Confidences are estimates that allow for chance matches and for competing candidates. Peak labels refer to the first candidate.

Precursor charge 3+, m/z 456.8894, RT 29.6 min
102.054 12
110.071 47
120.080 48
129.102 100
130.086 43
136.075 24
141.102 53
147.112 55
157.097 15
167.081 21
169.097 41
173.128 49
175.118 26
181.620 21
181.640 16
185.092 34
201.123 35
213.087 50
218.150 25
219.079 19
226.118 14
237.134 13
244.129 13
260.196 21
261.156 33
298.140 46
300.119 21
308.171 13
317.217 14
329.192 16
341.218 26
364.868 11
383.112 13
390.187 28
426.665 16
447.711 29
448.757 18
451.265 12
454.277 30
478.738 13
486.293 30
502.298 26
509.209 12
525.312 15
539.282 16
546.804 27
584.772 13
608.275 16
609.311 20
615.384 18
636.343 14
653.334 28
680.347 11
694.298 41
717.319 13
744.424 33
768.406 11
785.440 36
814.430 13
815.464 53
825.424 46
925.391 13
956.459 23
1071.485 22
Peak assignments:
110.07	imm. H
129.10	y1-H2O
130.09	y1-NH3
147.11	y1
173.13	a2
201.12	b2
218.15	y2
300.12	int(SPD)
308.17	int(AHV)
317.22	y3
390.19	y11^3
454.28	y4
478.74	y9^2
525.31	y5
584.77	y11^2
636.34	y6-NH3
768.41	y7
825.42	y8
956.46	y9
1071.49	y10
Possible peptides:
1. ISPDMGDQAHVAK (0.99)
Mods: none; Elemental formula: C57H93N17O20S; Matched intensity: 37%; Backbone bonds with an ion: 10 of 12; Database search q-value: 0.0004; Neutral mass: 1367.646 Da; Residues whose order the peaks leave open: I1-S2, D7-Q8

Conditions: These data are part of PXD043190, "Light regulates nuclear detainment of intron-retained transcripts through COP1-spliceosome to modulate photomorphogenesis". The sample was obtained from Arabidopsis thaliana. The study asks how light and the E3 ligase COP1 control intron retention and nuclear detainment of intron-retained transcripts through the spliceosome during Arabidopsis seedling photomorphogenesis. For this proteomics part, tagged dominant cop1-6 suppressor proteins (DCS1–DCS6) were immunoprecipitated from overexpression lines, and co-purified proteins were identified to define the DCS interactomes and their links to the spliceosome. The proteins were cleaved with trypsin. Precursors were fragmented using HCD; instrument: Orbitrap Fusion.